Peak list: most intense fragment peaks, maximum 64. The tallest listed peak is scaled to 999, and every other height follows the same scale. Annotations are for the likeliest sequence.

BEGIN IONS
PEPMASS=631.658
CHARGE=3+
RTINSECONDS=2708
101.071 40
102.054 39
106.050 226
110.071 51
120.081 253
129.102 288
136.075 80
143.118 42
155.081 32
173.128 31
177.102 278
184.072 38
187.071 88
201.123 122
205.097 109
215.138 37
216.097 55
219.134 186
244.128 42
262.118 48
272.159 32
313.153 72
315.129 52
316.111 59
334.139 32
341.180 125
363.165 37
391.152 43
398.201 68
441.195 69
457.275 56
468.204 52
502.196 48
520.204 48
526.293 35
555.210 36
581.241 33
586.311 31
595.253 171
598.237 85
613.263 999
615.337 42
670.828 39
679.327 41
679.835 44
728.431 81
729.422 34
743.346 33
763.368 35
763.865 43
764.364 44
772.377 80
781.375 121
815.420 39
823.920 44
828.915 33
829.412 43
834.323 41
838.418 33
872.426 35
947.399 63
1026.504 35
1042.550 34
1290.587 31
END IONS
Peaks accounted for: 106.050: y1 +S, 219.134: y2 +L, 205.097: b2 +GF, 262.118: b3 +G, 520.204: b5 +EE, 834.323: b8 +GQE, 947.399: b9 +L, 1290.587: b12 +KSQ, 781.375: b15(2+) +LTG, 201.123: y2-H2O, 502.196: b5-H2O, 772.377: b15-H2O(2+), 828.915: b16-H2O(2+), 829.412: b16-NH3(2+), 177.102: a2, 272.159: LTG internal, 315.129: EGQ internal, 316.111: GEE internal, 334.139: FGE internal, 457.275: LKSQ internal, 101.071: immonium Q, 102.054: immonium E, 120.081: immonium F
Candidates:
- GFGEEGQELKSQLTGLLS, probability 99%
Calculated monoisotopic mass: 1891.9527 Da
Matched intensity: 38%
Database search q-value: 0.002
Source protein: Calpain-A isoform X1 (LOC103508959, A0A1S3D0P2)
Protein positions: 2-19
Protein's organism: Diaphorina citri
Observed mass: 1891.952 Da
Residues whose order the peaks leave open: G1-F2, G6-E8, K10-Q12, L13-G15

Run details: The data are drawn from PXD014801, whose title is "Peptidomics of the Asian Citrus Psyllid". The specimen is from Diaphorina citri. No protease digestion was performed before the peptides were measured. Instrument: Orbitrap Fusion Lumos.